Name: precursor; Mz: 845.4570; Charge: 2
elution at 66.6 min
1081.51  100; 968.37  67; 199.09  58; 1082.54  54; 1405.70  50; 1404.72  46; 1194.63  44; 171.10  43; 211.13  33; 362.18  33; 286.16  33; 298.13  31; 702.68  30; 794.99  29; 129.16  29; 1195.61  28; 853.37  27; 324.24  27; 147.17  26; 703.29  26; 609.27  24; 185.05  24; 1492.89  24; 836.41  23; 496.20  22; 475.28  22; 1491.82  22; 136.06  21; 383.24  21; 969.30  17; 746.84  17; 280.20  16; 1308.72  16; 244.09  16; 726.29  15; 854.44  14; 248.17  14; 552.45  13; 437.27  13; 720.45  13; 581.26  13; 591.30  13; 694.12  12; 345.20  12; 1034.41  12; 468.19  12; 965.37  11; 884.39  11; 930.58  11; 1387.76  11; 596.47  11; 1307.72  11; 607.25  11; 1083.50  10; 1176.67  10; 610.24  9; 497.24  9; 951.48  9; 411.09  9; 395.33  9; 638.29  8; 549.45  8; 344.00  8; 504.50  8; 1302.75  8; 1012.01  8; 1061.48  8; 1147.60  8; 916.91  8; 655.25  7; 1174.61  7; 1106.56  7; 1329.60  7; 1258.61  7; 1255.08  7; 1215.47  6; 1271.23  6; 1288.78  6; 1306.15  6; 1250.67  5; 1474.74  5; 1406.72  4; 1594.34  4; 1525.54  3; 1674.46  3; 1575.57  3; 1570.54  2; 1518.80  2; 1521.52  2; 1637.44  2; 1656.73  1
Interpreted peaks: 129.16: y1-H2O; 136.06: Imm-Y; 147.17: y1; 171.10: a2; 199.09: b2; 248.17: y2; 286.16: b3; 345.20: y3-NH3; 362.18: y3; 383.24: b4; 468.19: a5; 475.28: y4; 496.20: b5; 497.24: b5 13C; 581.26: a6; 591.30: b6-H2O; 609.27: b6; 610.24: b6 13C; 638.29: y5; 746.84: y13(2+); 794.99: y14(2+); 853.37: y7; 854.44: y7 13C; 951.48: y8-NH3; 965.37: b9; 968.37: y8; 969.30: y8 13C; 1081.51: y9; 1082.54: y9 13C; 1176.67: y10-H2O; 1194.63: y10; 1195.61: y10 13C; 1215.47: b11; 1307.72: y11; 1387.76: y12-NH3; 1404.72: y12; 1405.70: y12 13C; 1474.74: y13-NH3; 1491.82: y13; 1492.89: y13 13C
Match: TPSPLILDQSYINTK
Reliability: firm
Calculated mass: 1688.8985 Da; Explained intensity: 65%; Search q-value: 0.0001; Observed mass: 1688.899 Da

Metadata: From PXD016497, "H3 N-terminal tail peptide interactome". The sample originates from Xenopus laevis. The sample: material: egg extract; extract: biotinylated H3.3 N-terminal tail peptide pull-down, streptavidin beads. Proteins were cut into peptides with trypsin. For these measurements the instrument was Orbitrap Fusion and fragmentation was done by HCD. Fragments were measured at unit resolution, so match them within 0.5 m/z.